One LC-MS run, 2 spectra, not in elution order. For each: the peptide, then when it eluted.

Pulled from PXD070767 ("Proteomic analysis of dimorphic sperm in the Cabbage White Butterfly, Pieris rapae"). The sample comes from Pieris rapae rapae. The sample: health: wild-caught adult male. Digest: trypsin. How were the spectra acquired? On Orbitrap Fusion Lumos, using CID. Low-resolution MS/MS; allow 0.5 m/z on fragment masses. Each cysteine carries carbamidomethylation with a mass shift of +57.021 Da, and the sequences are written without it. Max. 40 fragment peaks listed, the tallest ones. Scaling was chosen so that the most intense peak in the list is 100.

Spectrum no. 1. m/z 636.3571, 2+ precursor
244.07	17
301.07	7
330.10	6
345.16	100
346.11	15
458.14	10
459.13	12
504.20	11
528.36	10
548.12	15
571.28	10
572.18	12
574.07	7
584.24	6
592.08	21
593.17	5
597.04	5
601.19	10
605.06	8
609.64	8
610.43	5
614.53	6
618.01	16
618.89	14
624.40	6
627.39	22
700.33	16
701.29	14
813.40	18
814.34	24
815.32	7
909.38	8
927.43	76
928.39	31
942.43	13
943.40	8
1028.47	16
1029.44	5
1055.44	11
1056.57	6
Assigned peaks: 244.07 -> y2 +PK, 345.16 -> y3 +T, 458.14 -> y4 +I, 571.28 -> y5 +L, 700.33 -> y6 +E, 813.40 -> y7 +I, 942.43 -> y8 +E, 1055.44 -> y9 +L, 528.36 -> y9²⁺, 330.10 -> b3 +TDL, 459.13 -> b4 +E, 572.18 -> b5 +I, 701.29 -> b6 +E, 814.34 -> b7 +L, 927.43 -> b8 +I, 1028.47 -> b9 +T, 909.38 -> b8-H2O, 627.39 -> parent-H2O²⁺, 815.32 -> b7 isotope, 928.39 -> b8 isotope, 943.40 -> y8 isotope, 1029.44 -> b9 isotope, 1056.57 -> y9 isotope
Leading candidate: TDLEIELITPK - firm, 99%
Eluted at 79.4 min

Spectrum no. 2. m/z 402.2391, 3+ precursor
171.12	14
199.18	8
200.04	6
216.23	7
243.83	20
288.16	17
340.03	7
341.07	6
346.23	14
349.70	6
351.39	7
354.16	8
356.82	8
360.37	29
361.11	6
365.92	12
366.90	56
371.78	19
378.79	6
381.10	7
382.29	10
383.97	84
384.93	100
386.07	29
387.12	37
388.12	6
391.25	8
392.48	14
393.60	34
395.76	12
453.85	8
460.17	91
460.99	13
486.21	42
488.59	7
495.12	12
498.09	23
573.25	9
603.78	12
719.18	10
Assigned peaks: 288.16 -> y2 +IR, 387.12 -> y3 +V, 486.21 -> y4 +V, 243.83 -> y4²⁺, 393.60 -> y7²⁺ +DAL, 495.12 -> y9²⁺ +FG, 216.23 -> b2 +SK, 719.18 -> b7, 360.37 -> b7²⁺, 388.12 -> y3 isotope
Leading candidate: SKFGDALVVIR - firm, 98%
Eluted at 63.1 min